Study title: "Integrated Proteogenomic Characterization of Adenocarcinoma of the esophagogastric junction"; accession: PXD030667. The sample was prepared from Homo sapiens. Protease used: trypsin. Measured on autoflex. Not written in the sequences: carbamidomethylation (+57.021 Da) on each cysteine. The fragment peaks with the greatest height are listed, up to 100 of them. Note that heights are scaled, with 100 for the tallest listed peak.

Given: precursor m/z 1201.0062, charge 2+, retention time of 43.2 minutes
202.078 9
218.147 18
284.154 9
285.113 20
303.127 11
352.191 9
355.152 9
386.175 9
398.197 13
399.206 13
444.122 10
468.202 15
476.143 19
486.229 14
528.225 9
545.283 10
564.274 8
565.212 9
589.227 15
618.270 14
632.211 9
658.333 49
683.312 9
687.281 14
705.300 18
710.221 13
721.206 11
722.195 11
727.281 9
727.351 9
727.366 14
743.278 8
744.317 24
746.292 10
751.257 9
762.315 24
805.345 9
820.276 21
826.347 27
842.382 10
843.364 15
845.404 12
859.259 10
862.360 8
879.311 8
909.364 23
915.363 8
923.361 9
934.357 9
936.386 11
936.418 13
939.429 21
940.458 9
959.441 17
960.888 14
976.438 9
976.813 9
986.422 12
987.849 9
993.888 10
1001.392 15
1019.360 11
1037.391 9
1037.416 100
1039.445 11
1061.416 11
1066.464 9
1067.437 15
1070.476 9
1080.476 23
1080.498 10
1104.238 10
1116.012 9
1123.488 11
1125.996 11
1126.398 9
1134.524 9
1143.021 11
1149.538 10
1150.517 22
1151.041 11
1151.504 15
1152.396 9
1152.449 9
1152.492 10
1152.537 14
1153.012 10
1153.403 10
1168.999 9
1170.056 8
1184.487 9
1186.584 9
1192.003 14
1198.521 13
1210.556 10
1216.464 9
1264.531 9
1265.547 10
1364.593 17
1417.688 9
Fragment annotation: 202.08 b2, 218.15 y2, 285.11 b3-H2O, 303.13 b3, 398.20 b4-H2O, 618.27 b6, 658.33 y6, 687.28 b7-H2O, 705.30 b7, 721.21 PDS[Phospho]PDE internal, 727.37 y7-H3PO4, 744.32 b8-H2O, 762.32 b8, 842.38 y8-H3PO4, 843.36 y16-H3PO4^2, 909.36 b9, 939.43 y9-H3PO4, 1037.42 y9, 1150.52 y10, 1169.00 parent-CH4SO^2, 1192.00 parent-H2O^2, 1264.53 y11, 1364.59 b13
Assignment: NSTLSDSGM[Oxidation]IDNLPDS[Phospho]PDEVAK
Reliability: 0.99
Other candidates: nothing close
Calculated monoisotopic mass: 2400.0040 Da
Protein: SH3 domain-binding protein 4 (SH3BP4, Q9P0V3)
Protein's organism: Homo sapiens
Residues the ladder does not order: N1-S2, L4-D6, I10-D11, P14-S16, P17-V20, A21-K22